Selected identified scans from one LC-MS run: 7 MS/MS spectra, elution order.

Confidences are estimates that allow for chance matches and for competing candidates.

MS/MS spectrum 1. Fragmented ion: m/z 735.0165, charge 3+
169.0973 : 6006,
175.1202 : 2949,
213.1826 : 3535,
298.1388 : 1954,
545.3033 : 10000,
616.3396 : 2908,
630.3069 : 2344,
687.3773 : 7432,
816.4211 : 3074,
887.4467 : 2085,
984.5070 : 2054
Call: MNDAGTPKDTSTPAEAAPTTAR, good
Chemical formula: C89H147N27O36S | Cleavages seen: 7 of 21 | Stretches of unproven order: M1-T12, P18-A21
Peaks accounted for: y1 175.1202; y5 545.3033; y6 616.3396; y7 687.3773; y8 816.4211; y9 887.4467; y10 984.5070; int(PA) 169.0973; int(PAE) 298.1388; int(PKDTST) 630.3069

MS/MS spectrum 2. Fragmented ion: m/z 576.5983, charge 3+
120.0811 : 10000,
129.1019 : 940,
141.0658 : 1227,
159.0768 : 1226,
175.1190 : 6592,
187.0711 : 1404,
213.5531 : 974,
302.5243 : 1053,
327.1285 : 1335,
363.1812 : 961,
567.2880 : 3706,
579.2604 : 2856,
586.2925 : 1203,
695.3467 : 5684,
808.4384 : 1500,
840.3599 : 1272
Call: RLDSNTGGSGGFSEGMR, good
Chemical formula: C68H110N24O27S | Cleavages seen: 5 of 16 | Stretches of unproven order: R1-N5, T6-S9, G10-F12, S13-E14, G15-M16
Peaks accounted for: y1 175.1190; y3 363.1812; y5 579.2604; y8 840.3599; b5 586.2925; int(TG-H2O) 141.0658; int(TG) 159.0768; int(EG) 187.0711; immonium F 120.0811

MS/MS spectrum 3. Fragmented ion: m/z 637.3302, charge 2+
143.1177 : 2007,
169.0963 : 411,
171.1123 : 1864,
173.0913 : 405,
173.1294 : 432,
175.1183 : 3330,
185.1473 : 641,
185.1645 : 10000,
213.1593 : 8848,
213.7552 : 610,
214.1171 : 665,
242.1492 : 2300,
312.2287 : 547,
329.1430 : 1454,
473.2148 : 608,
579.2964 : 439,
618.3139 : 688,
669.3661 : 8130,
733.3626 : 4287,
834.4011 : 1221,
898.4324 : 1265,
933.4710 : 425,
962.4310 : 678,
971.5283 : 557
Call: VLVNDPGTGVM(+15.99)R, good
Chemical formula: C53H92N16O18S | Cleavages seen: 5 of 11 | Protein match: Urocanate hydratase (hutU, A0A2T7W1M6) | Stretches of unproven order: V1-L2, N4-D5, P6-G7, T8-M11
Peaks accounted for: y1 175.1183; y5 579.2964; y7 733.3626; y9 962.4310; b2 213.1593; b3 312.2287; y7-CH4SO 669.3661; y9-CH4SO 898.4324; a2 185.1645; int(VN) 214.1171; int(VND) 329.1430

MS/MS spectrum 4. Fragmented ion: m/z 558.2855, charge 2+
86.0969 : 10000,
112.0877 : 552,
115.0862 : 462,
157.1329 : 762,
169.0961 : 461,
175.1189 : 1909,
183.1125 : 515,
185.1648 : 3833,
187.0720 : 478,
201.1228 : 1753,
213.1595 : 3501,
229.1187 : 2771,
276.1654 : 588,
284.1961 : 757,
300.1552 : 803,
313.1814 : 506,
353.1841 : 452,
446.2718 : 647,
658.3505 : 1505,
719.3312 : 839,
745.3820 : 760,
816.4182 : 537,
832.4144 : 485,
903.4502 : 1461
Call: LDAASPDASLR, good
Chemical formula: C46H78N14O18 | Cleavages seen: 6 of 10 | Stretches of unproven order: L1-D2, P6-D7, A8-L10
Peaks accounted for: y1 175.1189; y4 446.2718; y6 658.3505; y7 745.3820; y8 816.4182; b2 229.1187; b3 300.1552; b4-H2O 353.1841; a2 201.1228; int(DA) 187.0720; immonium L/I 86.0969; immonium R-NH3 112.0877
Further peaks fit a co-eluting peptide: LVALAQDETR/2 at m/z 558.31, with b2 213.1595; y2 276.1654; b3 284.1961; y6 719.3312; y7 832.4144; y8 903.4502

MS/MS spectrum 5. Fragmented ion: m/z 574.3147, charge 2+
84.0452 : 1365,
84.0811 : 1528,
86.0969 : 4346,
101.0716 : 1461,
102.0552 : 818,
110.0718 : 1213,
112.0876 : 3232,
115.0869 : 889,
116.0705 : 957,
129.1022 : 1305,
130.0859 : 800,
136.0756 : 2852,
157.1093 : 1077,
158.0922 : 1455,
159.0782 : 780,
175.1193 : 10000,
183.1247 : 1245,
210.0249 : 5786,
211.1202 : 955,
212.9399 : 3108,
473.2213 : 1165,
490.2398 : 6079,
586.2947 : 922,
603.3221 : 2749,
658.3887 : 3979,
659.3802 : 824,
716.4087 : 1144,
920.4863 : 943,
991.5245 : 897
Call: RAFDLLQER, firm
Chemical formula: C50H82N16O15 | Cleavages seen: 6 of 8 | Stretches of unproven order: F3-D4, Q7-E8
Peaks accounted for: y1 175.1193; y5 658.3887; y7 920.4863; y8 991.5245; b4 490.2398; b5 603.3221; b6 716.4087; y1-H2O 157.1093; y1-NH3 158.0922; b2-NH3 211.1202; b4-NH3 473.2213; b5-NH3 586.2947; immonium E-H2O 84.0452; immonium L/I 86.0969; immonium Q 101.0716; immonium E 102.0552; immonium R-NH3 112.0876

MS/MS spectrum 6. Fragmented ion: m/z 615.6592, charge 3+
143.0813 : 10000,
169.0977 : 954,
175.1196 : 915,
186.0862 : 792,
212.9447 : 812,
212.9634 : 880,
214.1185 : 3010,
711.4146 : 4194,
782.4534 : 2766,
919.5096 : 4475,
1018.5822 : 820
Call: AAAAENADLVHAPATLGPR, good
Chemical formula: C79H129N25O26 | Cleavages seen: 7 of 18 | Stretches of unproven order: A4-L9, P13-P18
Peaks accounted for: y1 175.1196; y7 711.4146; y8 782.4534; y9 919.5096; y10 1018.5822; b2 143.0813; b3 214.1185; int(AP) 169.0977; int(NA) 186.0862

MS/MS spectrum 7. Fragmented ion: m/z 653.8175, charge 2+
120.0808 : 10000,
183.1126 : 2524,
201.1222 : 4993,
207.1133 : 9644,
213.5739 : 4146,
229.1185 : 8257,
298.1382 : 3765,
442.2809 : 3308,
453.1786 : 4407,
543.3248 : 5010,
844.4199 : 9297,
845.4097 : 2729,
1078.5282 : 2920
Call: IDSFGEDTPLGR, good
Chemical formula: C56H87N15O21 | Cleavages seen: 4 of 11 | Stretches of unproven order: I1-D2, S3-F4, G5-D7, P9-R12
Peaks accounted for: y4 442.2809; y5 543.3248; y8 844.4199; y10 1078.5282; b2 229.1185; b3-H2O 298.1382; a2 201.1222; immonium F 120.0808

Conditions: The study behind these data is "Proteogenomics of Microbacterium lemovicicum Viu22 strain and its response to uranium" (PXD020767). The biological source of the sample is Microbacterium sp. LEw-1055. Sample conditions: strain: Viu22. The proteins were cleaved with trypsin. Mass spectrometer used: Q Exactive HF.